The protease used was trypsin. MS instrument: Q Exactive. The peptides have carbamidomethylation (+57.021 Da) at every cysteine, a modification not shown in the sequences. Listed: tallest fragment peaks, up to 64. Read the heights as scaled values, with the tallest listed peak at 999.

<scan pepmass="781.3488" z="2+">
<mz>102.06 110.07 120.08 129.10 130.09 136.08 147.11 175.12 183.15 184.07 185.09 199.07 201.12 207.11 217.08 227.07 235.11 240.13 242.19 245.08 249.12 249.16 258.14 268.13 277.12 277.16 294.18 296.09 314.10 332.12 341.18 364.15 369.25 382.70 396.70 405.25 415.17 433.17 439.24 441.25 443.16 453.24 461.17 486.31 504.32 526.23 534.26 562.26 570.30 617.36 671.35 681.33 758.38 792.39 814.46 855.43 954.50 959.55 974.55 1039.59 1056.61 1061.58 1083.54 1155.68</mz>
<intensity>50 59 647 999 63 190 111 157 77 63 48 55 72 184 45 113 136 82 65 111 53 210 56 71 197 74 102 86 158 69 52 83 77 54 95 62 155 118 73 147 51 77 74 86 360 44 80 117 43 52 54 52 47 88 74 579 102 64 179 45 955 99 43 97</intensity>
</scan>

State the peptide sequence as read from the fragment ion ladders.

The neutral mass calculated from the precursor m/z 781.3488 and charge 2+ is 1560.683 Da.

Stepping through the y ions from the C-terminus, beginning from water plus a proton (19.018):
y1 147.11: +128.09 = K
y2 294.18: +147.07 = F
y3 441.25: +147.07 = F
y4 570.30: +129.05 = E
y5 671.35: +101.05 = T
y6 758.38: +87.03 = S
y7 855.43: +97.05 = P
y8 954.50: +99.07 = V
y9 1083.54: +129.04 = E
Intact peptide (MH+) less the final y ion: 478.15 = an unassigned stretch

What the steps support is {478.15}EVPSTEFFK; they leave the rest open.

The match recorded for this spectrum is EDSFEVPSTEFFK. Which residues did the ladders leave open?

- EDSF: calculated 478.170, observed 478.15
Whole peptide: calculated 1560.698 Da, measured 1560.683.

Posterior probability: 90%
What each peak is: 102.06 = a1 | 120.08 = immonium F | 129.10 = y1-H2O | 130.09 = y1-NH3 | 147.11 = y1 | 217.08 = a2 | 227.07 = b2-H2O | 245.08 = b2 | 277.16 = y2-NH3 | 294.18 = y2 | 314.10 = b3-H2O | 364.15 = internal SFE | 441.25 = y3 | 461.17 = b4-H2O | 562.26 = internal PSTEF | 570.30 = y4 | 671.35 = y5 | 758.38 = y6 | 855.43 = y7 | 954.50 = y8 | 1083.54 = y9